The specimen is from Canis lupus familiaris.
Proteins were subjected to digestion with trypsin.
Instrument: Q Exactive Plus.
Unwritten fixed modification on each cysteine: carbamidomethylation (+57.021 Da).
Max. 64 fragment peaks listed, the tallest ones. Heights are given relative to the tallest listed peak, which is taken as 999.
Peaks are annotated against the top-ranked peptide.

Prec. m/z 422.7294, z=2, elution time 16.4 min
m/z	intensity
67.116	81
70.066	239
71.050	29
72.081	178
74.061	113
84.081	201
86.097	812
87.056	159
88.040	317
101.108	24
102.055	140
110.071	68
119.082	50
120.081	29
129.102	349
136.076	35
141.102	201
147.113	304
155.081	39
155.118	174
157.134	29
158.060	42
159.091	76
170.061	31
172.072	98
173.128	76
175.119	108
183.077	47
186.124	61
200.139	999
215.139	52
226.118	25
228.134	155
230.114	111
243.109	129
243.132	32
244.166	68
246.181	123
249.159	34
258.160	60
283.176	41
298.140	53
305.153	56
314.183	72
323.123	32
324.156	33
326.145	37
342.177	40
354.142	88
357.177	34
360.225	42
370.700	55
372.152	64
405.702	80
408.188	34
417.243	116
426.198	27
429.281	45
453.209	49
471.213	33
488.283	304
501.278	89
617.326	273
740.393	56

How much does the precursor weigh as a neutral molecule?
843.444 Da = 2 × (m/z − 1.00728).

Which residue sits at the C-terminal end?
K (lysine).

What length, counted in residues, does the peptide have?
8 amino acid residues.

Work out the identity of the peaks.
y1 +K (147.113) | y2 +V (246.181) | y3 +N (360.225) | y4 +G (417.243) | y5 +A (488.283) | y6 +E (617.326) | b2 +NL (228.134) | b3 +E (357.177) | y1-H2O (129.102) | a1 (87.056) | a2 (200.139) | GN internal (172.072) | LE-CO internal (215.139) | AGN internal (243.109) | LE internal (243.132) | AGNV internal (342.177) | EAGN internal (372.152) | immonium V (72.081) | immonium K-NH3 (84.081) | immonium L/I (86.097) | immonium K (101.108) | immonium E (102.055)

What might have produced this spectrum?
1. NLEAGNVK | 99%